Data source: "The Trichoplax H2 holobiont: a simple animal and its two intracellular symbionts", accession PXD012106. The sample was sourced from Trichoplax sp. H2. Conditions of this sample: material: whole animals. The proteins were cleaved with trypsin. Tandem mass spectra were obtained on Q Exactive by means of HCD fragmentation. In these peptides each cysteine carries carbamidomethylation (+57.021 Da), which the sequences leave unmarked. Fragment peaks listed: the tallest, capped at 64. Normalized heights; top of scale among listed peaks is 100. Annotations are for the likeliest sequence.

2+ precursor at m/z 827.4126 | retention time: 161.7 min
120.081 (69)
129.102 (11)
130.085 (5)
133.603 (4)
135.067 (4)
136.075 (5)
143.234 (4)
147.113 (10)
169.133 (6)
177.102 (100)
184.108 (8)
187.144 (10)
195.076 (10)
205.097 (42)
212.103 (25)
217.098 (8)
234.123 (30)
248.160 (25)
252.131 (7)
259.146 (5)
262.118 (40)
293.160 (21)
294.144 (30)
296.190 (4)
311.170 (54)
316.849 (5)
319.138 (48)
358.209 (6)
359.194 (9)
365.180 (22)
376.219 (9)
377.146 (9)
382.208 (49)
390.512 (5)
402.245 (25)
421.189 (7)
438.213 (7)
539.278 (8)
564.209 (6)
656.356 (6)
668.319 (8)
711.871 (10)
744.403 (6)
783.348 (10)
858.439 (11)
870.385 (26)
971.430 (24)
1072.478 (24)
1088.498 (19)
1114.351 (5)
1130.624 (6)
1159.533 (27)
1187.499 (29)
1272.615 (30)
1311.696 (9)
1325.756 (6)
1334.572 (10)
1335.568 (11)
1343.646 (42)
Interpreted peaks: 402.25 -> y3 +QRV | 744.40 -> y6 +IND | 858.44 -> y7 +N | 1088.50 -> y9 +DD | 1159.53 -> y10 +A | 1272.62 -> y11 +I | 1343.65 -> y12 +A | 212.10 -> b2 +NP | 311.17 -> b3 +V | 382.21 -> b4 +A | 195.08 -> b2-NH3 | 293.16 -> b3-H2O | 294.14 -> b3-NH3 | 365.18 -> b4-NH3 | 184.11 -> a2
Putative peptide: NPVAIADDNINDQRV (99%)
Chemical formula: C68H112N22O26 | Monoisotopic mass: 1652.8118 Da | Error: -0.7 ppm | Intensity explained: 35% | Bond coverage: 8 of 14 | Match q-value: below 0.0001 | From protein: ADAM10 endopeptidase (TRIADDRAFT_52298, B3RMA9) | Observed mass: 1652.811 Da
Probable co-eluting peptide: GFNFDTTSDEYQTK (2+, m/z 826.86): 147.11 -> y1 | 205.10 -> b2 | 248.16 -> y2 | 319.14 -> b3 | 376.22 -> y3 | 539.28 -> y4 | 783.35 -> y6 | 870.39 -> y7 | 971.43 -> y8 | 1072.48 -> y9 | 1187.50 -> y10 | 1334.57 -> y11